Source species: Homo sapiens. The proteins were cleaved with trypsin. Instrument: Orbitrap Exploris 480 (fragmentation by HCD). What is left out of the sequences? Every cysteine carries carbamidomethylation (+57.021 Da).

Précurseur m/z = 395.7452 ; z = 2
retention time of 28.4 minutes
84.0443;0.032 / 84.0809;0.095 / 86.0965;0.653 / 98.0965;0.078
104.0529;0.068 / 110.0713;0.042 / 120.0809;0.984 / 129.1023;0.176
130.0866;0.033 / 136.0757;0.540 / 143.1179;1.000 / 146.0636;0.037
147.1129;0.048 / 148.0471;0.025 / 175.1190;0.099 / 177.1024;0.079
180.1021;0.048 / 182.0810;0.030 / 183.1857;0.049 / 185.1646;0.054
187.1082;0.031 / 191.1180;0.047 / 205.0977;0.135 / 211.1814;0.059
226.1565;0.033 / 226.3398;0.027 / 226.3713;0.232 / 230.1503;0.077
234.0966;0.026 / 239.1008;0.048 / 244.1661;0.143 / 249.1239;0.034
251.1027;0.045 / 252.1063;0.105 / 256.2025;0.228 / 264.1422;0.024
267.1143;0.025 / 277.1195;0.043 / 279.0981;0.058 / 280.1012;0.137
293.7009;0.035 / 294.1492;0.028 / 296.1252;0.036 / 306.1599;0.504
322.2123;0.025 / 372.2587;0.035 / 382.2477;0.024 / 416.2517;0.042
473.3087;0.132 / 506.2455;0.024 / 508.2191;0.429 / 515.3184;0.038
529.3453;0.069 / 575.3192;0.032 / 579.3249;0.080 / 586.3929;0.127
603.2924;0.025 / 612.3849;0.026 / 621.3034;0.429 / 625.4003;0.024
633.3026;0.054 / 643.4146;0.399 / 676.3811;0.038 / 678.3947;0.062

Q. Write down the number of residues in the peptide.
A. 7 residues.

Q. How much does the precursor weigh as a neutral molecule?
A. It is 789.476 Da, since (m/z − 1.00728) × 2 gives that value.

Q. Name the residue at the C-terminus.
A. The residue is lysine (K).

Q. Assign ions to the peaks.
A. y1 +K at 147.1129 | y2 +P at 244.1661 | y3 +K at 372.2587 | y4 +T at 473.3087 | y5 +L at 586.3929 | y5^2+ at 293.7009 | y6 +G at 643.4146 | y6^2+ at 322.2123 | b2 +FG at 205.0977 | y1-18 at 129.1023 | y1-17 at 130.0866 | y2-18 at 226.1565 | y6-18 at 625.4003 | a2 at 177.1024 | Imm-K-17 at 84.0809 | Imm-L/I at 86.0965 | Imm-F at 120.0809

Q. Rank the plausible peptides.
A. {"FGLTKPK": "99%"}

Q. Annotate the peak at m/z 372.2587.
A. That's y3 at m/z 372.2587, in other words the last 3 residues (KPK), charge 1+.

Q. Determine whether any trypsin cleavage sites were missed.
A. No.

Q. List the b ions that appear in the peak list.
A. b2.

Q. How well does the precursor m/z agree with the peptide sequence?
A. The error is +1.2 ppm relative to the theoretical m/z of 395.7447.